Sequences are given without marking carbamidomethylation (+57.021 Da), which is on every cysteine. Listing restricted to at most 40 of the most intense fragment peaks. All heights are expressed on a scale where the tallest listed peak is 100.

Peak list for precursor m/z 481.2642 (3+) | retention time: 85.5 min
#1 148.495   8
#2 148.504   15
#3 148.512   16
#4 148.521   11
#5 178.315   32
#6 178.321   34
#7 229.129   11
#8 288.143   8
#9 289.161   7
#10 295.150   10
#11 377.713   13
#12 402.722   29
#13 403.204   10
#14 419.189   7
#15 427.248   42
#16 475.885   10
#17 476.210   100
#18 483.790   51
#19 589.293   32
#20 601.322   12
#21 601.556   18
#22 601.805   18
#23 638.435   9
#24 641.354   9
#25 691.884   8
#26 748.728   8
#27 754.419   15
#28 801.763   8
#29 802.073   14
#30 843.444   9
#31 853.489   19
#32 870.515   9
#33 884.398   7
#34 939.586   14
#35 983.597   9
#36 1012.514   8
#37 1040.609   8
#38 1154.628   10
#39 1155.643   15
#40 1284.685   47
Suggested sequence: RDNLIAAVLGDER - 0.99
Modified residues: none | Formula: C60H104N20O21 | Theoretical neutral mass: 1440.7685 Da | Precursor mass error: +1.6 ppm | Backbone bonds with an ion: 8 of 12 | Precursor neutral mass: 1440.771 Da | Order taken from the database: R1-D2, L4-A7
What each peak is:
#1 148.495   8 = none
#2 148.504   15 = none
#3 148.512   16 = none
#4 148.521   11 = none
#5 178.315   32 = none
#6 178.321   34 = none
#7 229.129   11 = none
#8 288.143   8 = z2
#9 289.161   7 = c2
#10 295.150   10 = y5 2+
#11 377.713   13 = b7 2+
#12 402.722   29 = none
#13 403.204   10 = c3
#14 419.189   7 = y3
#15 427.248   42 = b8 2+
#16 475.885   10 = none
#17 476.210   100 = y4
#18 483.790   51 = b9 2+
#19 589.293   32 = y5
#20 601.322   12 = none
#21 601.556   18 = none
#22 601.805   18 = none
#23 638.435   9 = none
#24 641.354   9 = none
#25 691.884   8 = none
#26 748.728   8 = none
#27 754.419   15 = b7
#28 801.763   8 = none
#29 802.073   14 = none
#30 843.444   9 = none
#31 853.489   19 = b8
#32 870.515   9 = c8
#33 884.398   7 = none
#34 939.586   14 = none
#35 983.597   9 = c9
#36 1012.514   8 = none
#37 1040.609   8 = none
#38 1154.628   10 = z11
#39 1155.643   15 = c11
#40 1284.685   47 = c12

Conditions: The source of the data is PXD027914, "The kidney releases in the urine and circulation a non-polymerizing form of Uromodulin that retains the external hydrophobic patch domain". Recorded for this sample: organism: Homo sapiens; method: Orbitrap Fusion Lumos, trypsin digest, EThcD. Peptides were generated by digestion with trypsin. Fragmentation = EThcD.